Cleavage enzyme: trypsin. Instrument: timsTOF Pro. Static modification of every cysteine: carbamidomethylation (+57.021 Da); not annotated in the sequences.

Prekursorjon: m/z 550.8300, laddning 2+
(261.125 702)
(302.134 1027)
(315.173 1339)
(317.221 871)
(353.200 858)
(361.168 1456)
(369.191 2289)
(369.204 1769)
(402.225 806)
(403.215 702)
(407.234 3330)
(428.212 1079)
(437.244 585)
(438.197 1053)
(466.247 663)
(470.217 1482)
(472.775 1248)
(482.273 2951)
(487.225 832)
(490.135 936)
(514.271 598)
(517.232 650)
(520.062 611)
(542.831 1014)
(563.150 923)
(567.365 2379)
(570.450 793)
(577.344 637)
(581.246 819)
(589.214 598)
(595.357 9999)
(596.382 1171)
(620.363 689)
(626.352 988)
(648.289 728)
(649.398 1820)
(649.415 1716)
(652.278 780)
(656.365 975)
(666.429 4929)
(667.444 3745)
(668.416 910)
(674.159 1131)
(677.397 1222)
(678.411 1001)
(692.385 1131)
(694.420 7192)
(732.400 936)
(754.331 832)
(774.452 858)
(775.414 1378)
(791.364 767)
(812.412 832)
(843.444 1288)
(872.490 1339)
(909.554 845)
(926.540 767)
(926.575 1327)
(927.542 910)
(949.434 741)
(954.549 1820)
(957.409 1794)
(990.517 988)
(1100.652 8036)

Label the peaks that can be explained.
b5 at 595.36, precursor at 1100.65, b6 at 694.42, a6 at 666.43, y3 at 407.23, b4 at 482.27, a5 at 567.37, b3 at 369.19, b8 at 954.55, y8++ at 472.78, b6-NH3 at 677.40, b7-NH3 at 774.45, y8-H2O at 926.54, b5-H2O at 577.34

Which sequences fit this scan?
RPDLIVPYK 99%

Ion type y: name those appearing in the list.
y3 and y8.

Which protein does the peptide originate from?
Uncharacterized protein C18B11.08c (SPAC18B11.08c, Q09714), residues 8 to 16.